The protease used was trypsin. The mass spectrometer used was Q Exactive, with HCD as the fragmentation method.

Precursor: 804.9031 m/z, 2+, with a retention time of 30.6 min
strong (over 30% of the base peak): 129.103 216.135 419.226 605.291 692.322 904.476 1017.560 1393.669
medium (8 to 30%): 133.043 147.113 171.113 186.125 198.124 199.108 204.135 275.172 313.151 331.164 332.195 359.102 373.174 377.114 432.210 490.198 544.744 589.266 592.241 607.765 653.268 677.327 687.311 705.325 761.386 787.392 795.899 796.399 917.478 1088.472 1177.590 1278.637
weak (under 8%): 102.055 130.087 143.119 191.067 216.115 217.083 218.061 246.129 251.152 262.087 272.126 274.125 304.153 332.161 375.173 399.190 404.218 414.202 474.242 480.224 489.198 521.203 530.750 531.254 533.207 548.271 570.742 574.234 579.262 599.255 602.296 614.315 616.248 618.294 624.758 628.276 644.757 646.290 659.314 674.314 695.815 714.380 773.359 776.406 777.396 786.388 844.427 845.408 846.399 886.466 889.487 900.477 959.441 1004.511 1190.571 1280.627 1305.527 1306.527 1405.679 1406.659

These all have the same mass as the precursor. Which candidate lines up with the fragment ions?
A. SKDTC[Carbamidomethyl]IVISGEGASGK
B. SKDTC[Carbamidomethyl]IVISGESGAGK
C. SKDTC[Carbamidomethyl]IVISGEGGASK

(B)

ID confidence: very strong, 99%
Peaks accounted for:
102.055	imm E
129.103	y1-18
130.087	y1-17
133.043	imm C(cam)
147.113	y1
186.125	y2-18
198.124	b2-18
199.108	b2-17
204.135	y2
216.135	b2
217.083	internal-DT
246.129	internal-C[Carbamidomethyl]I-28
262.087	internal-TC[Carbamidomethyl]
274.125	internal-C[Carbamidomethyl]I
275.172	y3
313.151	b3-18
331.164	b3
332.195	y4
359.102	internal-DTC[Carbamidomethyl]-18
375.173	internal-TC[Carbamidomethyl]I
377.114	internal-DTC[Carbamidomethyl]
404.218	a4
414.202	b4-18
419.226	y5
432.210	b4
474.242	internal-TC[Carbamidomethyl]IV
490.198	internal-DTC[Carbamidomethyl]I
548.271	y6
574.234	b5-18
592.241	b5
605.291	y7
674.314	y8-18
677.327	a6
687.311	b6-18
692.322	y8
705.325	b6
761.386	y15(2+)
786.388	b7-18
787.392	y9-18
795.899	precursor-18(2+)
796.399	precursor-18(2+)+i
886.466	y10-18
889.487	a8
904.476	y10
917.478	b8
1004.511	b9
1017.560	y11
1177.590	y12
1190.571	b11
1278.637	y13
1393.669	y14
1405.679	b14